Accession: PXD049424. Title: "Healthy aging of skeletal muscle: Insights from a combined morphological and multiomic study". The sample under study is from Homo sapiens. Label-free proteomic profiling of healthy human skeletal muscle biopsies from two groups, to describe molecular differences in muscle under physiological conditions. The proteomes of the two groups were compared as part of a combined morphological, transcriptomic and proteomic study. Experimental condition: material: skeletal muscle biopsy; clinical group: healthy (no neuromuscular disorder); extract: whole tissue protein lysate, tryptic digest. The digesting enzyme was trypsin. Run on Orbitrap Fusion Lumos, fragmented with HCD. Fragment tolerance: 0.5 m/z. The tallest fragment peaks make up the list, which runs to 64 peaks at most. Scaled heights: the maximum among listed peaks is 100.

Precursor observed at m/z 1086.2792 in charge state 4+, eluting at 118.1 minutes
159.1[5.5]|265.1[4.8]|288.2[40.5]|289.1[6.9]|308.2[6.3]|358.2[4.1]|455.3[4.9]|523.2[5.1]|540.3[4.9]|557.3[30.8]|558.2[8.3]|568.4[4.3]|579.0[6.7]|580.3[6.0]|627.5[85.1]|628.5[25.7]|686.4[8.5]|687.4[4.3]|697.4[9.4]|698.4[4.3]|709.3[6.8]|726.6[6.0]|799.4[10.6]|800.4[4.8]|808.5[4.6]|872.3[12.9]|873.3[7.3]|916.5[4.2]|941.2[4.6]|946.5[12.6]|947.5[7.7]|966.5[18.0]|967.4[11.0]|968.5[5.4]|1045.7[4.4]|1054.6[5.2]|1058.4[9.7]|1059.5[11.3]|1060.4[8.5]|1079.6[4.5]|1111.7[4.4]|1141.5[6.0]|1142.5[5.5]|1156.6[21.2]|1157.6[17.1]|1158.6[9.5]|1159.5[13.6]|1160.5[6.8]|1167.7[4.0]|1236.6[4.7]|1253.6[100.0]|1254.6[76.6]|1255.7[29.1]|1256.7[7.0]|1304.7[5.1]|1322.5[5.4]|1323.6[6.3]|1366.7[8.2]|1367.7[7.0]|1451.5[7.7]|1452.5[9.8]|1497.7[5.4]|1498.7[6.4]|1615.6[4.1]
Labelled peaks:
288.2,y2 +LR
557.3,y5 +PGD
686.4,y6 +E
799.4,y7 +L
946.5,y8 +F
1059.5,y9 +L
1156.6,y10 +P
579.0,y10++
1253.6,y11 +P
627.5,y11++
1366.7,y12 +L
1497.7,y13 +M
523.2,b5
709.3,b6 +W
872.3,b7 +Y
1058.4,b8 +W
1159.5,b9 +T
580.3,b9++
1322.5,b10 +Y
1451.5,b11 +E
1054.6,b17++
1167.7,b19++ +LI
540.3,y5-NH3
1236.6,y11-NH3
1141.5,b9-H2O
159.1,immonium W
558.2,y5 13C
687.4,y6 13C
800.4,y7 13C
873.3,b7 13C
947.5,y8 13C
1060.4,y9 13C
1157.6,y10 13C
1160.5,b9 13C
1254.6,y11 13C
1367.7,y12 13C
Possible peptides:
1) SIGHQWYWTYEYTDYGGLIFNSYMLPPLFLEPGDLR - probable, 90%
Mods: none
Chemical formula: C208H285N45O56S
Theoretical neutral mass: 4341.0558 Da
Precursor mass error: +7.4 ppm
Backbone bonds with an ion: 19 of 35
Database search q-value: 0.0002
Protein: Cytochrome c oxidase subunit 2 (MT-CO2, P00403)
Protein positions: 99-134
Protein's organism: Homo sapiens
Measured neutral mass: 4341.088 Da
Stretches of unproven order: S1-Q5, Y12-G17, F20-Y23, P32-D34, L35-R36